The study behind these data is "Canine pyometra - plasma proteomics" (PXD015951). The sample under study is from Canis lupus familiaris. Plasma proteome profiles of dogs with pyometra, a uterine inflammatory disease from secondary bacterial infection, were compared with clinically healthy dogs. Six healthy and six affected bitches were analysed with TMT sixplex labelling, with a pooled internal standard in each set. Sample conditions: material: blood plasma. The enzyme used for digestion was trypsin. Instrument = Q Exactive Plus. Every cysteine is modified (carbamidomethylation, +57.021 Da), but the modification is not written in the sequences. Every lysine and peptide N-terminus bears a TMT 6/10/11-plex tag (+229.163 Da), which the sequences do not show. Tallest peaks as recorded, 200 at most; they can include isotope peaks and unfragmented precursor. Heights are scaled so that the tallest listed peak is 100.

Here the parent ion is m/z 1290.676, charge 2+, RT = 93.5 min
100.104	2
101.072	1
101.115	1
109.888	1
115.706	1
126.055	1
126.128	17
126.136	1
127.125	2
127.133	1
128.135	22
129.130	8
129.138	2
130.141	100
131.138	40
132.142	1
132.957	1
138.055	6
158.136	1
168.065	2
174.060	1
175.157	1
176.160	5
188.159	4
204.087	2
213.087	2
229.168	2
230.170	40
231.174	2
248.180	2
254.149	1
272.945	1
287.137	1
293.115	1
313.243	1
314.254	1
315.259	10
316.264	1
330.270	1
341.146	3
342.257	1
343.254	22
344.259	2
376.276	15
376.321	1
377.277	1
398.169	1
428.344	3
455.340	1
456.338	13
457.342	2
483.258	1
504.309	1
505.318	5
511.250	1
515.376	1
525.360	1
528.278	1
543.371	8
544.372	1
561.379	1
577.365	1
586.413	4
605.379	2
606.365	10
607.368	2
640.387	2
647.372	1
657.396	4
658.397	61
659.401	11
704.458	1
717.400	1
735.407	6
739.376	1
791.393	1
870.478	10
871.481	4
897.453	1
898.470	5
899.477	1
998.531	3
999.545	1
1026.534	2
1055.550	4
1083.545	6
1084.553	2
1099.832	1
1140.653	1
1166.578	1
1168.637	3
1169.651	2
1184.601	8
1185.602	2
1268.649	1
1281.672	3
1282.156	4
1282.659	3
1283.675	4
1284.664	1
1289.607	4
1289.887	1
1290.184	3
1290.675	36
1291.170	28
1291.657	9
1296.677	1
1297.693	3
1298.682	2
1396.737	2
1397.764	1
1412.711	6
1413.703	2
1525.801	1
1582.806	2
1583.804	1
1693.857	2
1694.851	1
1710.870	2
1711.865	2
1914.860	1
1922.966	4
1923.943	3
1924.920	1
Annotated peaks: 101.072 immonium Q, 126.128 reporter, 126.136 reporter, 127.125 reporter, 127.133 reporter, 128.135 reporter, 129.130 reporter, 129.138 reporter, 130.141 reporter, 131.138 reporter, 132.142 reporter isotope, 213.087 int DP, 230.170 cleaved tag, 231.174 cleaved tag isotope, 287.137 int TGQ, 293.115 int YE, 315.259 a1, 316.264 a1 isotope, 341.146 int PDQ, 343.254 b1, 344.259 b1 isotope, 376.276 y1, 377.277 y1 isotope, 398.169 int PDQG, 428.344 a2, 456.338 b2, 457.342 b2 isotope, 505.318 y2, 511.250 int PDQGI, 515.376 a3, 525.360 b3-H2O, 543.371 b3, 544.372 b3 isotope, 606.365 y3, 607.368 y3 isotope, 640.387 b4-H2O, 658.397 b4, 659.401 b4 isotope, 717.400 y4-H2O, 735.407 y4, 870.478 b6, 871.481 b6 isotope, 898.470 y5, 899.477 y5 isotope, 998.531 b7, 1026.534 y6, 1055.550 b8, 1083.545 y7, 1084.553 y7 isotope, 1166.578 y8-H2O, 1168.637 b9, 1184.601 y8, 1185.602 y8 isotope, 1281.672 prec-H2O^2, 1282.156 prec-NH3^2, 1282.659 prec-NH3^2 isotope, 1283.675 y9, 1290.675 prec^2, 1291.170 prec^2 isotope, 1297.693 b10, 1396.737 b11, 1412.711 y10, 1413.703 y10 isotope, 1525.801 y11, 1582.806 y12, 1583.804 y12 isotope, 1693.857 y13-NH3, 1694.851 y13-NH3 isotope, 1710.870 y13, 1711.865 y13 isotope, 1922.966 y15
Peptide call: LLSDPDQGIEVTGQYETEK 99%
Elemental formula: C107[13C]8H184N24[15N]2O40 | Explained intensity: 87% | Bonds covered: 17 of 18 | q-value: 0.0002 | Species: Canis lupus | Observed mass: 2579.337 Da | Residues whose order the peaks leave open: P5-D6